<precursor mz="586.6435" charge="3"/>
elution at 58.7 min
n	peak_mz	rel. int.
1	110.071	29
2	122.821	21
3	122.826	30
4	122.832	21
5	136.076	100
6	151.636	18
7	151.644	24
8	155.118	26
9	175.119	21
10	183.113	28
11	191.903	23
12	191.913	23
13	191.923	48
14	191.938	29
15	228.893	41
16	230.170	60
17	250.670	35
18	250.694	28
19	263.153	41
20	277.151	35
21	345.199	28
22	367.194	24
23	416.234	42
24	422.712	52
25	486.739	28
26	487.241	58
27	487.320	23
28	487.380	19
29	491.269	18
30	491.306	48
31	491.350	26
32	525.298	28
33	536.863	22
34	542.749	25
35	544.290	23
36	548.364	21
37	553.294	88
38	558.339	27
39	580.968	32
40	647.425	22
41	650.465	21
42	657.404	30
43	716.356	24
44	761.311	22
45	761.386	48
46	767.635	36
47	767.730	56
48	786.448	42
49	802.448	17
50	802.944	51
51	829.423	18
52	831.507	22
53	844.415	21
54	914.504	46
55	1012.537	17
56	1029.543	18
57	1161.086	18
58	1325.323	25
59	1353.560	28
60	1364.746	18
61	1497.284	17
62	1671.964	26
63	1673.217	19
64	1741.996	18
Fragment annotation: 175.119 y1 +R; 558.339 y5; 657.404 y6 +V; 786.448 y7 +E; 914.504 y8 +Q; 345.199 b1 +[+229.1629]-D; 416.234 b2 +A; 553.294 b3 +H; 277.151 b3^2; 716.356 b4 +Y; 844.415 b5 +Q; 422.712 b5^2; 486.739 b6^2 +Q; 542.749 b7-NH3^2; 525.298 a3; 580.968 prec-NH3^3; 110.071 H immonium; 136.076 Y immonium; 230.170 intact tag
Putative IDs:
  [+229.1629]-DAHYQQEVNVIGR 99%
Molecular formula: C73[13C]4H121N22[15N]O24
Intensity explained: 38%
Residues whose order the peaks leave open: N9-G12

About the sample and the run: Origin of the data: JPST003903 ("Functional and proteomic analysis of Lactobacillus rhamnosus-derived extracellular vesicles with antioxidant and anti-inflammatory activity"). The sample derives from Lacticaseibacillus rhamnosus. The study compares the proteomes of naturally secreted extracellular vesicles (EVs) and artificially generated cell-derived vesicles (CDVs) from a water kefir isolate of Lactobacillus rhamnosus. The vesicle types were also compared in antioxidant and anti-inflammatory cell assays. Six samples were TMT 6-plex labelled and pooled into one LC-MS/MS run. Recorded for this sample: strain: BS-Pro-8 (KCTC 15876BP); material: bacterial vesicles (extracellular vesicles and cell-derived vesicles, pooled); method: TMT 6-plex, nano-LC C18, Orbitrap Exploris 480; tmt channels: extracellular vesicles and cell-derived vesicles. Protein cleavage by trypsin. Peptides were fragmented with HCD.